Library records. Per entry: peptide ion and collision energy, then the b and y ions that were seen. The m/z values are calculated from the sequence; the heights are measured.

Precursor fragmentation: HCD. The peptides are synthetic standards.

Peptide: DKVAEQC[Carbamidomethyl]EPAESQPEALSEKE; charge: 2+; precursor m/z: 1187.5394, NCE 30
244.1292/17(b2+) 276.1554/33(y2+) 343.1976/21(b3+) 405.1980/12(y3+)
414.2347/17(b4+) 492.2300/54(y4+) 543.2773/21(b5+) 605.3141/25(y5+)
671.3359/12(b6+) 676.3512/25(y6+) 831.3665/12(b7+) 902.4465/100(y8+)
960.4091/50(b8+) 1030.5051/8(y9+) 1117.5371/25(y10+) 1128.4990/8(b10+)
1130.0259/17(y20++) 1246.5797/8(y11+) 1257.5416/12(b11+) 1414.6697/33(y13+)
1472.6322/12(b13+)

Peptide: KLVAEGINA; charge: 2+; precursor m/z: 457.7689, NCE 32
204.0979/49(y2+) 242.1863/6(b2+) 271.1708/3(b5++) 299.6816/1(b6++)
317.1819/1(y3+) 341.2547/26(b3+) 412.2918/16(b4+) 413.2451/3(b8++)
541.3344/21(b5+) 598.3559/100(b6+) 711.4399/46(b7+) 825.4828/8(b8+)

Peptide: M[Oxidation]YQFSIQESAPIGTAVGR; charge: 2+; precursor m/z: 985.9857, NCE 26
175.1190/5(y1+) 232.1404/20(y2+) 311.1060/22(b2+) 331.2088/6(y3+)
402.2459/16(y4+) 439.1646/56(b3+) 503.2936/5(y5+) 560.3151/27(y6+)
586.2330/27(b4+) 673.2650/14(b5+) 673.3992/3(y7+) 770.4519/94(y8+)
786.3491/8(b6+) 830.9363/7(y16++) 841.4890/27(y9+) 914.4077/7(b7+)
928.5211/57(y10+) 1043.4503/9(b8+) 1057.5636/52(y11+) 1185.6222/100(y12+)
1201.5194/6(b10+) 1298.7063/37(y13+) 1385.7383/66(y14+) 1532.8068/49(y15+)
1660.8654/11(y16+)